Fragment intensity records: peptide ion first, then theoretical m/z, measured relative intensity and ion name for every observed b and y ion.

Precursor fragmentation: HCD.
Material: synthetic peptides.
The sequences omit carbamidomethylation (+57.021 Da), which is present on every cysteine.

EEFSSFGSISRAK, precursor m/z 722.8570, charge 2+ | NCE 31
147.113 : 6 (y1)
218.150 : 4 (y2)
259.092 : 55 (b2)
374.251 : 6 (y3)
406.161 : 14 (b3)
433.248 : 5 (y8++)
461.283 : 21 (y4)
476.764 : 11 (y9++)
493.193 : 4 (b4)
520.280 : 16 (y10++)
574.367 : 12 (y5)
580.225 : 3 (b5)
593.814 : 44 (y11++)
658.336 : 12 (y12++)
661.399 : 23 (y6)
718.421 : 100 (y7)
865.489 : 52 (y8)
952.521 : 55 (y9)
1039.553 : 55 (y10)
1186.621 : 28 (y11)
1227.564 : 3 (b11)
1298.601 : 3 (b12)

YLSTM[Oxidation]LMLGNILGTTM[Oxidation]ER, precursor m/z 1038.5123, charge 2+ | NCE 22
552.245 : 25 (y4)
710.314 : 88 (y6)
725.354 : 25 (b6)
823.398 : 62 (y7)
856.394 : 38 (b7)
900.439 : 38 (y16++)
936.482 : 25 (y8)
969.478 : 38 (b8)
1050.525 : 25 (y9)
1107.546 : 100 (y10)
1220.630 : 62 (y11)
1253.627 : 38 (b11)
1351.671 : 38 (y12)
1366.711 : 38 (b12)

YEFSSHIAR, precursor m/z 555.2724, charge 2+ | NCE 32
175.119 : 14 (y1)
246.156 : 13 (y2)
248.653 : 5 (y4++)
292.169 : 5 (y5++)
293.113 : 53 (b2)
335.685 : 9 (y6++)
359.240 : 10 (y3)
409.219 : 37 (y7++)
440.182 : 5 (b3)
473.741 : 10 (y8++)
496.299 : 18 (y4)
583.331 : 29 (y5)
670.363 : 56 (y6)
751.305 : 2 (b6)
817.432 : 100 (y7)
935.426 : 1 (b8)
946.474 : 25 (y8)